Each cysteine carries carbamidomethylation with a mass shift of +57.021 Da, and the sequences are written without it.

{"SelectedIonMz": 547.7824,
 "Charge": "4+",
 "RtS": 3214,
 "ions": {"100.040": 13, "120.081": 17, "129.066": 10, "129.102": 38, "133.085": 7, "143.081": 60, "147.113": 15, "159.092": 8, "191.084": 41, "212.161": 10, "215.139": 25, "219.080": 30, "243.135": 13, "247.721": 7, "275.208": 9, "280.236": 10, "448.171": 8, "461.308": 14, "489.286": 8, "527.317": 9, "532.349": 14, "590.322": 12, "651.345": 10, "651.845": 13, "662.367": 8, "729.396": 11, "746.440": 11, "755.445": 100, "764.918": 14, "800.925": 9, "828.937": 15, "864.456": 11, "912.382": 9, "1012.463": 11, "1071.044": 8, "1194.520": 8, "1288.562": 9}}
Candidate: SMIEAGAAGVHFEDQLASVKK (confidence 0.99)
Mods: none | Molecular formula: C95H154N26O31S | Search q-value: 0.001 | Precursor neutral mass: 2187.100 Da
Fragment annotation:
120.081: Imm-F
129.102: y1-18
147.113: y1
191.084: a2
219.080: b2
275.208: y2
461.308: y4
532.349: y5
651.345: y11^2
651.845: y11^2 iso1
729.396: y13^2
764.918: y14^2
828.937: y16^2
864.456: y17^2

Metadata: Digested with trypsin.